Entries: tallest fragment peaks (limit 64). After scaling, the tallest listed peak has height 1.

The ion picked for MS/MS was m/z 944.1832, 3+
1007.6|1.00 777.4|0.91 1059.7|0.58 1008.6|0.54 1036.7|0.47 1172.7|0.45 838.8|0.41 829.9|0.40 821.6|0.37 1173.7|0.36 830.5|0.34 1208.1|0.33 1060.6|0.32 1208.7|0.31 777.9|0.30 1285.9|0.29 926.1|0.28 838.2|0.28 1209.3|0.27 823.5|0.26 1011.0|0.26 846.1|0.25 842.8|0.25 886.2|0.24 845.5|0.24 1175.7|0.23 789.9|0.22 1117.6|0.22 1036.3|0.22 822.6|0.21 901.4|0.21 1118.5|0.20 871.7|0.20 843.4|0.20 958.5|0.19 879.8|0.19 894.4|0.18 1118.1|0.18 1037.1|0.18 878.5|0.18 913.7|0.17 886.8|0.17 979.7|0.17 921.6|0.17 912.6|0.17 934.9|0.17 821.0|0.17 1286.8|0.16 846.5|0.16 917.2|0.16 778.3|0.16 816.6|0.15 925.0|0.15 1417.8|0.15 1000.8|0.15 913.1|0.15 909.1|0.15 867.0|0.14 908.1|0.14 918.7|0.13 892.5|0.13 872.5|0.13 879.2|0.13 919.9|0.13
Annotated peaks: 829.9 is b15²⁺, 845.5 is y8, 886.8 is b16²⁺, 912.6 is y17²⁺, 958.5 is y9, 1007.6 is b9, 1008.6 is b9 isotope, 1059.7 is y10, 1060.6 is y10 isotope, 1172.7 is y11, 1173.7 is y11 isotope, 1175.7 is b11, 1208.1 is b22²⁺, 1285.9 is y12, 1286.8 is y12 isotope, 1417.8 is b13
Proposed sequence: (pyro)-QAESERPILPANQKLITLSVQDAPTK
Confidence: highly likely, 90%
Lower-ranked matches: nothing close
Modified residues: cyclisation to pyroglutamate on the N-terminus; Formula: C124H208N34O41; Cleavages seen: 9 of 25; Protein: Microprocessor complex subunit DGCR8 (DGCR8, Q8WYQ5); Order not fixed by the main ion series: Q1-L9, P10-A11, N12-Q13, S19-D22, A23-K26

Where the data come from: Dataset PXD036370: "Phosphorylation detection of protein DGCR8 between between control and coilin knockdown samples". In terms of species, the sample is from Homo sapiens. Digestion: trypsin. For these measurements the instrument was Orbitrap Fusion and fragmentation was done by CID. Fragment tolerance: 0.5 m/z.